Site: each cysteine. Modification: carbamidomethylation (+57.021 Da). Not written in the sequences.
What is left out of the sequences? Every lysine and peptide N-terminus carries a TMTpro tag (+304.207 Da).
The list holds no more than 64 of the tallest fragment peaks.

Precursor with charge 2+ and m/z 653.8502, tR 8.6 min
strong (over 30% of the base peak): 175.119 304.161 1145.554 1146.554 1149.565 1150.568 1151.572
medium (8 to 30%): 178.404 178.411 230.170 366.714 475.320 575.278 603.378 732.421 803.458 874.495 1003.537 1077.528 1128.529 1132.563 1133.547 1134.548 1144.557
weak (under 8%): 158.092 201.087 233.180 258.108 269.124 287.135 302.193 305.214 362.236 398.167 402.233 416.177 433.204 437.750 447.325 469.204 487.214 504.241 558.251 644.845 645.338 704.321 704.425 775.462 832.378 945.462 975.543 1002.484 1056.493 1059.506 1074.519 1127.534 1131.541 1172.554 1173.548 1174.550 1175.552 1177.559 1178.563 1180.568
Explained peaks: y1+ +R = 175.12; y2+ +E = 304.16; y3+ +E = 433.20; y4+ +A = 504.24; y5+ +A = 575.28; y6+ +E = 704.32; y7+ +Q = 832.38; y8+ +L = 945.46; b1+ +G = 362.24; b2+ +L = 475.32; b3+ +Q = 603.38; b4+ +E = 732.42; b5+ +A = 803.46; b6+ +A = 874.50; b7+ +E = 1003.54; y1-NH3+ = 158.09; y2-NH3+ = 287.14; y3-NH3+ = 416.18; y4-NH3+ = 487.21; y5-NH3+ = 558.25; a2+ = 447.33; a4+ = 704.43; a5+ = 775.46; a7+ = 975.54; prec-H2O++ = 644.85; prec-NH3++ = 645.34; whole tag = 305.21
Top candidate: GLQEAAEER
ID confidence: firm, 99%
Modified residues: only the fixed ones; Formula: C48[13C]7H92N14[15N]2O20; From protein: Neurosecretory protein VGF (VGF, O15240); Residues: 350-358; Organism: Homo sapiens; Residues the ladder does not order: none

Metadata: Sample origin: Homo sapiens. The proteins were cleaved with trypsin. Data were collected with HCD fragmentation on Orbitrap Fusion Lumos.